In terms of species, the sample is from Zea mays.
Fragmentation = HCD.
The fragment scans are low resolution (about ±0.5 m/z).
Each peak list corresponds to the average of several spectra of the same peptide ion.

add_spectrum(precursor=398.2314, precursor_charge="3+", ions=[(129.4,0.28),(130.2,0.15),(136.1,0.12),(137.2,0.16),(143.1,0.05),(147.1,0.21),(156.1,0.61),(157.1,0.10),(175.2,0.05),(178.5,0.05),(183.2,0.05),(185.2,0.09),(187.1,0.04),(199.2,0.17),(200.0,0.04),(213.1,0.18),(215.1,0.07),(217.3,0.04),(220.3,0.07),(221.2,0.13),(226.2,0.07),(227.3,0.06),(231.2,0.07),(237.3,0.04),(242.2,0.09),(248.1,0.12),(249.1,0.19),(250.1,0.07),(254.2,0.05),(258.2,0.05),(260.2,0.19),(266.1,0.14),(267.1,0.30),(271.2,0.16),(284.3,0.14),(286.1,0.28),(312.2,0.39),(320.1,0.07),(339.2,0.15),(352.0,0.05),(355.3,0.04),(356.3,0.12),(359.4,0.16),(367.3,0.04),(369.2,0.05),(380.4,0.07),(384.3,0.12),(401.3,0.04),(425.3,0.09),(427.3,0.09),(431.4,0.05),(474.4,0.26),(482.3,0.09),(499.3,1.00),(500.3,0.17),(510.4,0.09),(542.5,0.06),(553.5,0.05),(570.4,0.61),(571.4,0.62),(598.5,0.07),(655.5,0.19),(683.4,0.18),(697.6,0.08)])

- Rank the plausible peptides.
  RNIDALLIQH [near certain, 99%]

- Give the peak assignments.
  156.1	y1+
284.3	y2+
199.2	y3++
510.4	y4+
312.2	y5++
271.2	b2+
136.1	b2++
384.3	b3+
499.3	b4+
570.4	b5+
683.4	b6+
266.1	y2-H2O+
267.1	y2-NH3+
254.2	b2-NH3+
367.3	b3-NH3+
482.3	b4-NH3+
356.3	a3+
500.3	b4+ 13C

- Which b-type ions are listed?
  b2, b3, b4, b5 and b6.

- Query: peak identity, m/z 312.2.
  The peak at m/z 312.2 is the ion y5++, which here means the last 5 residues (LLIQH), charge 2+.